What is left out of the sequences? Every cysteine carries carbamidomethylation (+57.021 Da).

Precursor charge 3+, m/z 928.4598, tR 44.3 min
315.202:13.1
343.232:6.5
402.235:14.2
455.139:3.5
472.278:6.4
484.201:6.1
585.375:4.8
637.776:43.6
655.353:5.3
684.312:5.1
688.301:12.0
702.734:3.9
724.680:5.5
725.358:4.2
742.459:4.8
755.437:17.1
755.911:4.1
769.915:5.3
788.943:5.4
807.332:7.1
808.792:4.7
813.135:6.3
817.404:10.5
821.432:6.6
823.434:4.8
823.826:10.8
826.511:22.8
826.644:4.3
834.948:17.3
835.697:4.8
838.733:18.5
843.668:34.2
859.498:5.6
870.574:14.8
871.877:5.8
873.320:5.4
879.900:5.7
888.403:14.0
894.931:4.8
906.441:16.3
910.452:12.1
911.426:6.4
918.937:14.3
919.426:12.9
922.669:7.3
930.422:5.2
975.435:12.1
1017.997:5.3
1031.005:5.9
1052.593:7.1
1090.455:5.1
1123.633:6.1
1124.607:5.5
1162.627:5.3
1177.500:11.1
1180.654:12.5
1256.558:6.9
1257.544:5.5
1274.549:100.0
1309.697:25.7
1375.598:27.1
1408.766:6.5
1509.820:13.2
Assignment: KTLPLTTAPEAGEVTPSDSGGQEDSPAK (0.99)
PTMs: none; Chemical formula: C117H191N31O47; Mass error: +2.4 ppm; Matched intensity: 48%; Bond coverage: 13 of 27; Order not shown by the fragments: K1-L3, P4-E10, G20-D24, P26-K28
Fragment assignments: y3 = 315.20, b3 = 343.23, y4 = 402.24, int PEAGE = 484.20, y13(2+) = 637.78, b13(2+) = 655.35, y14(2+) = 688.30, y9 = 888.40, y10 = 975.44, b10 = 1052.59, y11 = 1090.46, b11 = 1123.63, y12 = 1177.50, b12 = 1180.65, y13 = 1274.55, b13 = 1309.70, y14 = 1375.60, b14 = 1408.77, b15 = 1509.82

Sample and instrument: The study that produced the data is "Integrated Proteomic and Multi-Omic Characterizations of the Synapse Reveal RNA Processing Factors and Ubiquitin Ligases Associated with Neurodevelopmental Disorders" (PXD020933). The study's record names Homo sapiens and Mus musculus. The sample: strain: hiPSC-derived induced neurons; material: induced neurons; time: 3 weeks; extract: postsynaptic density fraction. The proteins had been digested by trypsin. Instrument used: Q Exactive. Fragmentation used: HCD.